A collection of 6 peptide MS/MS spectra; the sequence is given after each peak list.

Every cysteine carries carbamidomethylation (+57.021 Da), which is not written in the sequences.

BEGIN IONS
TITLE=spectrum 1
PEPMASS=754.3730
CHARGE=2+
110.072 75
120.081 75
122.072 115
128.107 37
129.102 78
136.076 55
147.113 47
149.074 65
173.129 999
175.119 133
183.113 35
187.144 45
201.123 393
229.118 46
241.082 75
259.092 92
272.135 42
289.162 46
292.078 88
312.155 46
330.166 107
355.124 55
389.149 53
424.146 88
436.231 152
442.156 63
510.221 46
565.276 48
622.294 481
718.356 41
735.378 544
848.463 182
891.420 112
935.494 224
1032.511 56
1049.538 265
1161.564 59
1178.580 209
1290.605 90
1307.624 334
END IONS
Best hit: TVEENSILGEFNR
Assignment confidence: 99%
Also possible: none in contention
Intensity explained: 82%
Observed mass: 1506.731 Da
Annotation: 175.119 [y1 +R], 289.162 [y2 +N], 436.231 [y3 +F], 565.276 [y4 +E], 622.294 [y5 +G], 735.378 [y6 +L], 848.463 [y7 +I], 935.494 [y8 +S], 1049.538 [y9 +N], 1178.580 [y10 +E], 1307.624 [y11 +E], 201.123 [b2 +TV], 330.166 [b3 +E], 272.135 [y2-NH3], 718.356 [y6-NH3], 1032.511 [y9-NH3], 1161.564 [y10-NH3], 1290.605 [y11-NH3], 183.113 [b2-H2O], 312.155 [b3-H2O], 173.129 [a2], 229.118 [int. VE], 241.082 [int. EE-H2O], 259.092 [int. EE], 120.081 [imm(F)]

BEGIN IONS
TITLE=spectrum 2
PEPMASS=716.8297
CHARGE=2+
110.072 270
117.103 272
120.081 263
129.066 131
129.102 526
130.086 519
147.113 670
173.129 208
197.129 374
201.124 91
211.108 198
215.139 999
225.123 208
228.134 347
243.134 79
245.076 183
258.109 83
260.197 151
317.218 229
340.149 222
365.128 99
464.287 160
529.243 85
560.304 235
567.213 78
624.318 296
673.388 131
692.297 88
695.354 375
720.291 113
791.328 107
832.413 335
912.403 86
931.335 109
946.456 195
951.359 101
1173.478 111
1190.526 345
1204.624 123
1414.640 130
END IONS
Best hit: EIDENHACFGLK
Assignment confidence: 99%
Also possible: none in contention
Intensity explained: 70%
Observed mass: 1431.645 Da
Annotation: 147.113 [y1 +K], 260.197 [y2 +L], 317.218 [y3 +G], 464.287 [y4 +F], 624.318 [y5 +C], 695.354 [y6 +A], 832.413 [y7 +H], 946.456 [y8 +N], 1190.526 [y10 +DE], 243.134 [b2 +EI], 129.102 [y1-H2O], 130.086 [y1-NH3], 529.243 [y9-H2O++], 225.123 [b2-H2O], 340.149 [b3-H2O], 720.291 [b6-H2O], 791.328 [b7-H2O], 951.359 [b8-H2O], 215.139 [a2], 245.076 [int. DE], 365.128 [int. CFG], 110.072 [imm(H)], 120.081 [imm(F)]

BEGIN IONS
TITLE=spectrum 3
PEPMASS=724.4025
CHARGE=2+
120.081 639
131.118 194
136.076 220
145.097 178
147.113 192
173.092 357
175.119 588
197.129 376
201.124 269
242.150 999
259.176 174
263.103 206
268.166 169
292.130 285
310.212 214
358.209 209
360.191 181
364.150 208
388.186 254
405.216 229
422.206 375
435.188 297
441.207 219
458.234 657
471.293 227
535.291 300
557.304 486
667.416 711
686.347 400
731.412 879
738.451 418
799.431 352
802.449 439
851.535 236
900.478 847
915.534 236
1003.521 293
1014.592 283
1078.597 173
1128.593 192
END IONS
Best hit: GALQYLAPVLM[Oxidation]QK
Assignment confidence: 99%
Also possible: none in contention
Intensity explained: 46%
Observed mass: 1446.790 Da
Annotation: 147.113 [y1 +K], 422.206 [y3 +M[Oxidation]Q], 535.291 [y4 +L], 731.412 [y6 +PV], 802.449 [y7 +A], 915.534 [y8 +L], 1078.597 [y9 +Y], 242.150 [b3 +GAL], 358.209 [y3-CH4SO], 471.293 [y4-CH4SO], 667.416 [y6-CH4SO], 738.451 [y7-CH4SO], 851.535 [y8-CH4SO], 1014.592 [y9-CH4SO], 268.166 [int. APV], 310.212 [int. PVL], 405.216 [int. LQY], 136.076 [imm(Y)]

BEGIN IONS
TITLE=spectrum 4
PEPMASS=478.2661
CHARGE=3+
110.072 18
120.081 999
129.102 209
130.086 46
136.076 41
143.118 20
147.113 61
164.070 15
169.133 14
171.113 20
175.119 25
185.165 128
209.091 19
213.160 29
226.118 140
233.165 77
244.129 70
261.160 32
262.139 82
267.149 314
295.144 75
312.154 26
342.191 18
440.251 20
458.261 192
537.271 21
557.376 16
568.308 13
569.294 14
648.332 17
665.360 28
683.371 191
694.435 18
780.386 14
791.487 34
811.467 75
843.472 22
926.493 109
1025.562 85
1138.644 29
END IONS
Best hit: FFIVDKPQPVDK
Assignment confidence: 99%
Also possible: none in contention
Intensity explained: 91%
Observed mass: 1431.776 Da
Annotation: 147.113 [y1 +K], 262.139 [y2 +D], 458.261 [y4 +PV], 683.371 [y6 +PQ], 342.191 [y6++], 811.467 [y7 +K], 926.493 [y8 +D], 1025.562 [y9 +V], 1138.644 [y10 +I], 295.144 [b2 +FF], 129.102 [y1-H2O], 130.086 [y1-NH3], 244.129 [y2-H2O], 440.251 [y4-H2O], 568.308 [y5-H2O], 569.294 [y5-NH3], 665.360 [y6-H2O], 267.149 [a2], 185.165 [int. IV-CO], 213.160 [int. IV], 226.118 [int. PQ], 233.165 [int. FI-CO], 261.160 [int. FI], 312.154 [int. PVD], 120.081 [imm(F)]

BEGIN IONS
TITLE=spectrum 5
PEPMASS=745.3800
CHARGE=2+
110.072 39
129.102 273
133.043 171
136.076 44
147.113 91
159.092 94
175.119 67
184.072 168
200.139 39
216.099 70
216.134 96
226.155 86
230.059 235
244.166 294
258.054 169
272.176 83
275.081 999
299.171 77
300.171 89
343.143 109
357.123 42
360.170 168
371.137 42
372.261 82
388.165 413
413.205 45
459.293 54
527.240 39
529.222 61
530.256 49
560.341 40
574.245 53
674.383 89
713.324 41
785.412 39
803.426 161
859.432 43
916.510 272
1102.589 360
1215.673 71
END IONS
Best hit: CNIWLENTSKPK
Assignment confidence: 99%
Also possible: none in contention
Intensity explained: 80%
Observed mass: 1488.745 Da
Annotation: 147.113 [y1 +K], 244.166 [y2 +P], 372.261 [y3 +K], 459.293 [y4 +S], 560.341 [y5 +T], 674.383 [y6 +N], 803.426 [y7 +E], 916.510 [y8 +L], 1102.589 [y9 +W], 1215.673 [y10 +I], 275.081 [b2 +CN], 388.165 [b3 +I], 574.245 [b4 +W], 129.102 [y1-H2O], 226.155 [y2-H2O], 785.412 [y7-H2O], 258.054 [b2-NH3], 371.137 [b3-NH3], 133.043 [a1], 360.170 [a3], 216.099 [int. NT], 216.134 [int. SK], 272.176 [int. IW-CO], 300.171 [int. IW], 159.092 [imm(W)]

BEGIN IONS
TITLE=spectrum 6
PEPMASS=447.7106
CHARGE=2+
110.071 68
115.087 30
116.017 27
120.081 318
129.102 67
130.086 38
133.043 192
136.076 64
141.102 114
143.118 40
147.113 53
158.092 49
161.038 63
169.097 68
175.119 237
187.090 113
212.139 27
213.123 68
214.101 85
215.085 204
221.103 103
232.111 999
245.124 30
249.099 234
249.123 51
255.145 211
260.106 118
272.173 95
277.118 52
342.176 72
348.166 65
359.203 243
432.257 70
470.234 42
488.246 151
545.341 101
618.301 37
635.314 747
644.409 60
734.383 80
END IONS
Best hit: CVFESPR
Assignment confidence: 99%
Also possible: none in contention
Intensity explained: 67%
Observed mass: 893.407 Da
Annotation: 175.119 [y1 +R], 272.173 [y2 +P], 359.203 [y3 +S], 488.246 [y4 +E], 635.314 [y5 +F], 734.383 [y6 +V], 260.106 [b2 +CV], 158.092 [y1-NH3], 255.145 [y2-NH3], 342.176 [y3-NH3], 470.234 [y4-H2O], 133.043 [a1], 232.111 [a2], 249.123 [int. FE-CO], 277.118 [int. FE], 120.081 [imm(F)]

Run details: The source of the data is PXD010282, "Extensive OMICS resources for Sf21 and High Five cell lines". The study covers Spodoptera frugiperda and Trichoplusia ni. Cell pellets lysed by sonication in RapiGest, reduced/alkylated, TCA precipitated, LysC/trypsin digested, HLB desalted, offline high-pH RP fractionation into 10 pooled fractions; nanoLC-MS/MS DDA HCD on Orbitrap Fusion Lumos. Cleaved with trypsin. Where isotope peaks gave a fragment's charge, it was converted to its singly charged m/z.